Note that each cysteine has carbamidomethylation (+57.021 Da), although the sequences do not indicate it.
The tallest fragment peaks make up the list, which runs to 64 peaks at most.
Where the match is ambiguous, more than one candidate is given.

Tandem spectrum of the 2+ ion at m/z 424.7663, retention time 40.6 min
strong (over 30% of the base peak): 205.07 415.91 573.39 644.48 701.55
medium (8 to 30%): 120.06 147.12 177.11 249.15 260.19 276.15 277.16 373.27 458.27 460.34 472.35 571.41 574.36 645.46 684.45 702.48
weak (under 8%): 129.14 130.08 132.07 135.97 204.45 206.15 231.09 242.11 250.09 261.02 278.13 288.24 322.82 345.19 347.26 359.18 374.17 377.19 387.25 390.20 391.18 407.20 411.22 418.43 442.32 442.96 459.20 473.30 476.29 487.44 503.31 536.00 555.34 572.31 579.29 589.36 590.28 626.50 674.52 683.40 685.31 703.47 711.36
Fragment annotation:
147.12,y1 +K
260.19,y2 +L
373.27,y3 +L
472.35,y4 +V
573.39,y5 +T
644.48,y6 +A
322.82,y6²⁺
701.55,y7 +G
205.07,b2 +FG
276.15,b3 +A
377.19,b4 +T
476.29,b5 +V
589.36,b6 +L
130.08,y1-NH3
683.40,y7-H2O
359.18,b4-H2O
458.27,b5-H2O
571.41,b6-H2O
177.11,a2
684.45,b7-H2O or y7-NH3
415.91,prec-H2O²⁺
374.17,y3 M+1
459.20,b5-H2O M+1
473.30,y4 M+1
572.31,b6-H2O M+1
574.36,y5 M+1
590.28,b6 M+1
645.46,y6 M+1
Candidates:
#1 FGATVLLK: 0.99
Formula: C41H69N9O10
Calculated mass: 847.5167 Da
Matched intensity: 78%
Bonds covered: 7 of 7
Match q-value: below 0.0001
From protein: ADP-dependent (S)-NAD(P)H-hydrate dehydratase (nnrD, U1GHJ6)
Taxon: Cutibacterium granulosum
Measured neutral mass: 847.518 Da
Order not shown by the fragments: none

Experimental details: The specimen is from Cutibacterium granulosum DSM 20700. Proteolysis was carried out with trypsin. Tandem mass spectra were obtained on Orbitrap Fusion Lumos by means of CID fragmentation. Low-resolution MS/MS; allow 0.5 m/z on fragment masses.